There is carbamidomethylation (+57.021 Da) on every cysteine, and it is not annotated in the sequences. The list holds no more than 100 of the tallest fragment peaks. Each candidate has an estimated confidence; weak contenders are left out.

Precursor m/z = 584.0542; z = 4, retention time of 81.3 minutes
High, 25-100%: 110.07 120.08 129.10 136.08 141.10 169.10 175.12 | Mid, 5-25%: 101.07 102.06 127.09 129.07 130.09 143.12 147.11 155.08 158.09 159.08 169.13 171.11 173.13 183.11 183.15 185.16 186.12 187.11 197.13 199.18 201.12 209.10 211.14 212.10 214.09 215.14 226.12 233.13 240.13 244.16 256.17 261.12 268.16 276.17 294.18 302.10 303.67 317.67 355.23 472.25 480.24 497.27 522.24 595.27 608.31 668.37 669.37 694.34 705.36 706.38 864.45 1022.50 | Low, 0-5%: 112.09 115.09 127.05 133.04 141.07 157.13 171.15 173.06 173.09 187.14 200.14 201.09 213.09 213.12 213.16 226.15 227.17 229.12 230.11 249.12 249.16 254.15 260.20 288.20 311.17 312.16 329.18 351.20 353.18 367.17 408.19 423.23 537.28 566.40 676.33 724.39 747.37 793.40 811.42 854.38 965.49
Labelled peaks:
y1 +K: 147.11
y2 +F: 294.18
y3 +E: 423.23
y4 +G: 480.24
y5 +N[Deamidated]: 595.27
y6 +V: 694.34
y7 +V: 793.40
y8 +A: 864.45
y9 +T: 965.49
y10 +G: 1022.50
b2 +AP: 169.10
b3 +A: 240.13
b7: 705.36
b7²⁺: 353.18
y1-H2O: 129.10
y1-NH3: 130.09
y2-H2O: 276.17
y6-H2O: 676.33
b16-H2O²⁺: 811.42
a2: 141.10
GT-H2O internal: 141.07
AV-CO internal: 143.12
TA-H2O internal: 155.08
GT internal: 159.08
AV internal: 171.11
N[Deamidated]G internal: 173.06
TA internal: 173.09
VT-CO internal: 173.13
VT-H2O internal: 183.11
KG internal: 186.12
VT internal: 201.12
HA internal: 209.10
TQ-H2O internal: 212.10
TQ internal: 230.11
PY-CO internal: 233.13
PY internal: 261.12
PAV internal: 268.16
N[Deamidated]GE internal: 302.10
VTQ-H2O internal: 311.17
VTQ internal: 329.18
TQH internal: 367.17
PYF internal: 408.19
PAVTQ internal: 497.27
imm. Q: 101.07
imm. E: 102.06
imm. H: 110.07
imm. F: 120.08
imm. Y: 136.08
Proposed peptide: APAVTQHAPYFKGTAVVN[Deamidated]GEFK
Confidence in the match: 99%
Mods: deamidation on N18; Molecular formula: C108H161N27O31; Calculated monoisotopic mass: 2332.1852 Da; Mass error: +1.1 ppm; Intensity explained: 70%; Neutral mass: 2332.188 Da; Order taken from the database: A1-P2, V4-H7, A8-K12

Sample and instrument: The specimen is from Homo sapiens. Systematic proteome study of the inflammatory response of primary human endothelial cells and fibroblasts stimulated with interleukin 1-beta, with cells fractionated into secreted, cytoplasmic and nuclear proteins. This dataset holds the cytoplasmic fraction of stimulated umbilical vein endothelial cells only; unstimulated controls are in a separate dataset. Sample details: strain: HUVEC (primary human umbilical vein endothelial cells); material: endothelial cells; treatment: interleukin 1-beta; extract: cytoplasmic fraction; method: Q Exactive, data-dependent acquisition, label-free. Peptide fragmentation: HCD.